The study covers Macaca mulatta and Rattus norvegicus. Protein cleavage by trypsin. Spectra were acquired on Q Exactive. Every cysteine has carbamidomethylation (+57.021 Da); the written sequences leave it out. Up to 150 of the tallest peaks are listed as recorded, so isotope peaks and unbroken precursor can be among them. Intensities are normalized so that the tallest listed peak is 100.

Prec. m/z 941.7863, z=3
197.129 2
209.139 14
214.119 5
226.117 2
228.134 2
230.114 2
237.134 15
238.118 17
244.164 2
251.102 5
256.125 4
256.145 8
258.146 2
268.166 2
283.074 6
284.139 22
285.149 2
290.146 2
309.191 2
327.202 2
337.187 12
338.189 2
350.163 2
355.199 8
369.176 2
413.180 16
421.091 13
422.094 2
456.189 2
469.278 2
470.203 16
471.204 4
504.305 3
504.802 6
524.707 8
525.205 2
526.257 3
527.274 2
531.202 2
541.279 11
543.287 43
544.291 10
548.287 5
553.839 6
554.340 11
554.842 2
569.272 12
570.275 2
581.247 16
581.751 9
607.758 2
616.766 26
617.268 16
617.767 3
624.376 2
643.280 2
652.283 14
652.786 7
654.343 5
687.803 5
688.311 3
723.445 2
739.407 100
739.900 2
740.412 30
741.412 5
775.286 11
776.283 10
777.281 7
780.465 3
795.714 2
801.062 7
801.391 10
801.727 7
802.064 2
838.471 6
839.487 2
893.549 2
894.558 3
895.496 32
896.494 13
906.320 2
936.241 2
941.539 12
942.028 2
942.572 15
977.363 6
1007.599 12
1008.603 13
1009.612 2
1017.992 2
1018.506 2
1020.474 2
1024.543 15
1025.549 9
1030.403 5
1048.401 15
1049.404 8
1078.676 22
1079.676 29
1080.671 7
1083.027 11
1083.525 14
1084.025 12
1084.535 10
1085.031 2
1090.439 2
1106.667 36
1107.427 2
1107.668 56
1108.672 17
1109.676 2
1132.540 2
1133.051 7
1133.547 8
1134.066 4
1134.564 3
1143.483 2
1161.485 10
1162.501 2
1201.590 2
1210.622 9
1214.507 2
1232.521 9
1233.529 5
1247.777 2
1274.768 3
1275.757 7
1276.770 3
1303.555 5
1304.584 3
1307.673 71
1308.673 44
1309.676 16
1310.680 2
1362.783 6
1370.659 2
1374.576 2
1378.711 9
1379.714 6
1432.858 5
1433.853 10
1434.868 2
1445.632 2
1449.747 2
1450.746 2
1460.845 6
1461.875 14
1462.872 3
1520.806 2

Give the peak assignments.
y_2 +DR = 290.146; y_5 +PGV = 543.287; y_7 +PV = 739.407; y_8 +V = 838.471; y_9 +G = 895.496; y_10 +E = 1024.543; y_11 +W = 1210.622; y_12 +P = 1307.673; y_12^2+ = 654.343; y_13 +A = 1378.711; y_14 +A = 1449.747; b_3 +AAS = 230.114; b_6 +GED = 531.202; b_10 = 977.363; b_11 +A = 1048.401; b_12 +L = 1161.485; b_13 +A = 1232.521; b_14 +A = 1303.555; b_15 +A = 1374.576; b_16 +A = 1445.632; y_5-NH3 = 526.257; b_11-H2O = 1030.403; b_12-H2O = 1143.483; b_13-H2O = 1214.507; internal-AAA = 214.119; internal-ALAA = 327.202; internal-PGVD = 369.176; internal-PWE = 413.180; internal-PWEG = 470.203; internal-PWEGV = 569.272; internal-PWEG iso1 = 471.204; y_5 iso1 = 544.291; internal-PWEGV iso1 = 570.275; y_7 iso1 = 740.412; y_7 iso2 = 741.412; y_9 iso1 = 896.494; y_10 iso1 = 1025.549; b_11 iso1 = 1049.404; b_13 iso1 = 1233.529; y_12 iso1 = 1308.673; y_12 iso2 = 1309.676; y_12 iso3 = 1310.680; y_13 iso1 = 1379.714; y_14 iso1 = 1450.746

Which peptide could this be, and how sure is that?
AASGEDSTEEALAAAAAPWEGVPVPGVDR
Confidence: 0.99

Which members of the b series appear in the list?
b3, b6, b10, b11, b12, b13, b14, b15 and b16.

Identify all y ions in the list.
y2, y5, y7, y8, y9, y10, y11, y12, y13 and y14.

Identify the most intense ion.
That's y_7 at m/z 739.407, in other words the last 7 residues (PVPGVDR), charge 1+.